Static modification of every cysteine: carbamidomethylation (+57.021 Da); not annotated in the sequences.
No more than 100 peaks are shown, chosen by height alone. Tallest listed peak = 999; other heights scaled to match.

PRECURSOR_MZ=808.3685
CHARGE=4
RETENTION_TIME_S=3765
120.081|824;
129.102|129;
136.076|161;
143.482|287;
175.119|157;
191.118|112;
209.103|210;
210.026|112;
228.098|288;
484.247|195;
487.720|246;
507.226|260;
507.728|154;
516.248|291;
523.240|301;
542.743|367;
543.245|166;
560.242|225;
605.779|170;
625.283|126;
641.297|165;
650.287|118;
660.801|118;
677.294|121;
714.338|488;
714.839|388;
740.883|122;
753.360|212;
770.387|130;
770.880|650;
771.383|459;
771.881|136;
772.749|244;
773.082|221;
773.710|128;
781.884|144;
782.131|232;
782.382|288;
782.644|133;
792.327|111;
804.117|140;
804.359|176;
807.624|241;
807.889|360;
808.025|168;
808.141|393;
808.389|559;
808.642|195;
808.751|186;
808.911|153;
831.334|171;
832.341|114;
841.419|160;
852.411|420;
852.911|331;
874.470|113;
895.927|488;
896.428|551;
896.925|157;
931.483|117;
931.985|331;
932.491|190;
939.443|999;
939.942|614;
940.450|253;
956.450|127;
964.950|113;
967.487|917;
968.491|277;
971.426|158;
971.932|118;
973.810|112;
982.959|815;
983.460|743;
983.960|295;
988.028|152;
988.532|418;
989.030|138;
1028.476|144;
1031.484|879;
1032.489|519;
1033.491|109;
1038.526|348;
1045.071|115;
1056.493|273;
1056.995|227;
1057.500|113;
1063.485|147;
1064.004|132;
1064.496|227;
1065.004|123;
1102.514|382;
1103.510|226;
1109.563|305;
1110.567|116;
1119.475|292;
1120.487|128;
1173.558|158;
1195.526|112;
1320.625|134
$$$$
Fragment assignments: 175.119 (y1), 714.338 (y12^2), 770.880 (y13^2), 852.411 (y14^2), 895.927 (y15^2), 939.443 (y16^2), 982.959 (y17^2), 1056.493 (y18^2), 1195.526 (y20^2), 1028.476 (y27^3), 770.387 (b7), 841.419 (b8), 956.450 (b9), 1119.475 (b10), 560.242 (b10^2), 677.294 (b12^2), 804.117 (precursor-17^4), 120.081 (F immonium), 136.076 (Y immonium), 714.839 (y12^2 M+1), 771.383 (y13^2 M+1), 771.881 (y13^2 M+2), 852.911 (y14^2 M+1), 896.428 (y15^2 M+1), 896.925 (y15^2 M+2), 939.942 (y16^2 M+1), 940.450 (y16^2 M+2), 983.460 (y17^2 M+1), 983.960 (y17^2 M+2), 1056.995 (y18^2 M+1), 1057.500 (y18^2 M+2), 1120.487 (b10 M+1)
Assignment: M[+15.9949]STLHALADM[+31.9898]FSSSYLSQSLCDTFASRR - 85%
Modified residues: oxidation on M1 and dioxidation on M10
Molecular formula: C135H212N38O48S3
Monoisotopic mass: 3229.4478 Da
Matched intensity: 42%
Cleavages seen: 12 of 27
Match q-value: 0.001
Observed mass: 3229.445 Da

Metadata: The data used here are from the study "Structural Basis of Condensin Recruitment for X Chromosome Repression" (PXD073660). Source species: Caenorhabditis elegans. The sample: treatment: BS3 cross-linking; dose: 0.5 mM BS3; extract: in-gel trypsin digest of cross-linked bands. The digestion used trypsin. Instrument of acquisition: Orbitrap Ascend.